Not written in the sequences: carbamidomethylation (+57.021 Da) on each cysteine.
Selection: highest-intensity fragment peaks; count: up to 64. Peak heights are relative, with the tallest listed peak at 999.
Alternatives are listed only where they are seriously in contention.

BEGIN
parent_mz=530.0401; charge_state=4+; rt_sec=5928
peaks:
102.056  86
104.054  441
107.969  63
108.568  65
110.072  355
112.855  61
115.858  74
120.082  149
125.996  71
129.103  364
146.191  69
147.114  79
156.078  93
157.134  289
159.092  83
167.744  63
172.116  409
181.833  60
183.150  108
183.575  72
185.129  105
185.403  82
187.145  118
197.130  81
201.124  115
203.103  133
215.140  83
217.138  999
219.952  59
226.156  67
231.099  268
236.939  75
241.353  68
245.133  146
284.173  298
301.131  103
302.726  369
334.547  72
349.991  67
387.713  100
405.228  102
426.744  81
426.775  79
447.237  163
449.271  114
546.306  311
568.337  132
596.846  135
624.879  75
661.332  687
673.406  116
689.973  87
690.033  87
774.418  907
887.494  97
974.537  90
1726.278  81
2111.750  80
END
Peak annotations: 147.114 -> y1 +K, 284.173 -> y2 +H, 447.237 -> y3 +Y, 546.306 -> y4 +V, 661.332 -> y5 +D, 774.418 -> y6 +I, 387.713 -> y6(2+), 974.537 -> y8 +SI, 245.133 -> b2 +ML, 129.103 -> y1-H2O, 217.138 -> a2, 157.134 -> int(AL-CO), 185.129 -> int(AL), 187.145 -> int(LT-CO), 197.130 -> int(LT-H2O), 201.124 -> int(SI), 203.103 -> int(TE-CO), 215.140 -> int(LT), 231.099 -> int(TE), 301.131 -> int(YH), 102.056 -> E immonium, 104.054 -> M immonium, 110.072 -> H immonium
Top hit: MLTELEKALNSIIDVYHK (0.99)
Elemental formula: C95H157N23O29S; Precursor mass error: +3.5 ppm; Bonds covered: 8 of 17; Protein's organism: Homo sapiens

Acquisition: Organism of origin: Homo sapiens. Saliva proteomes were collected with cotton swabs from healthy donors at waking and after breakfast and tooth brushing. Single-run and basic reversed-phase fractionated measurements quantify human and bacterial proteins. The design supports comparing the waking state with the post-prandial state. Experimental condition: material: saliva; clinical group: healthy; fraction: 4. Proteins were cut into peptides with trypsin. Fragmentation was carried out by HCD.